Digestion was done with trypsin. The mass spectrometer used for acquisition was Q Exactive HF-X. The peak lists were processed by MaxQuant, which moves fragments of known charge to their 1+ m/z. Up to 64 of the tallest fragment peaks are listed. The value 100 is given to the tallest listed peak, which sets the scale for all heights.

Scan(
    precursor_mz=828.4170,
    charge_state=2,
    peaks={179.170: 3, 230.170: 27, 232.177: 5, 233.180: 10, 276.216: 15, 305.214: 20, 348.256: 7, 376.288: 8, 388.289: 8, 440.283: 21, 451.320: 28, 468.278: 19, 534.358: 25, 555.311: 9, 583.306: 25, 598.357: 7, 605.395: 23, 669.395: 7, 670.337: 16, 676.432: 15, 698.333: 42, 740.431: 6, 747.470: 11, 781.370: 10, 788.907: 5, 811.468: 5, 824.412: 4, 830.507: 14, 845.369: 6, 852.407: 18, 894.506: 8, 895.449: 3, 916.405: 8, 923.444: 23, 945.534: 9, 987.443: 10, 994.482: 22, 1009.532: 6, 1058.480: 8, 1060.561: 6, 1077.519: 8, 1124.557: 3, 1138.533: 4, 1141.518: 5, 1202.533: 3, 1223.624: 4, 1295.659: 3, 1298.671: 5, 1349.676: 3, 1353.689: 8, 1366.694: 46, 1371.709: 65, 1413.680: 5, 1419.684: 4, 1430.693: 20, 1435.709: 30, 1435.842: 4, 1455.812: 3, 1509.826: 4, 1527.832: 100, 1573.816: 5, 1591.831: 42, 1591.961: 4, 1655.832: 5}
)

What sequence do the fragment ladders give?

A neutral mass of 1654.819 Da follows from the precursor at m/z 828.4170 with charge 2+.

y ladder, starting at 19.018 for water plus a proton, read from the C-terminus:
y1 451.320: +432.302 = K(+304.21)
y2 598.357: +147.037 = M(+15.99)
y3 669.395: +71.038 = A
y4 740.431: +71.036 = A
y5 811.468: +71.037 = A
Remaining mass between the last y ion and MH+: 844.36 = residues left unassigned

Start at 1.007 (a proton) and follow the b series from the N-terminus:
b1 468.278: +467.271 = Y with the terminal +304.21
b2 583.306: +115.028 = D
b3 698.333: +115.027 = D
b4 845.369: +147.036 = M(+15.99)
b5 916.405: +71.036 = A
b6 987.443: +71.038 = A
b7 1058.480: +71.037 = A
Subtract the last b ion from the whole peptide (MH+, less water): 579.34 = a gap that may be K(+304.21) + M(+15.99) (this step gives no order)

Sequence matched: (+304.21)-YDDM(+15.99)AAAM(+15.99)K(+304.21) (theoretical mass 1654.819 Da).

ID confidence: 0.99
Matched peaks: 305.21 tag ion | 440.28 a1 | 451.32 y1 | 468.28 b1 | 534.36 y2-CH4SO | 555.31 a2 | 583.31 b2 | 598.36 y2 | 605.40 y3-CH4SO | 669.40 y3 | 670.34 a3 | 676.43 y4-CH4SO | 698.33 b3 | 740.43 y4 | 747.47 y5-CH4SO | 781.37 b4-CH4SO | 811.47 y5 | 845.37 b4 | 852.41 b5-CH4SO | 894.51 y6-CH4SO | 916.41 b5 | 923.44 b6-CH4SO | 987.44 b6 | 994.48 b7-CH4SO | 1009.53 y7-CH4SO | 1058.48 b7 | 1124.56 y8-CH4SO | 1141.52 b8-CH4SO | 1655.83 parent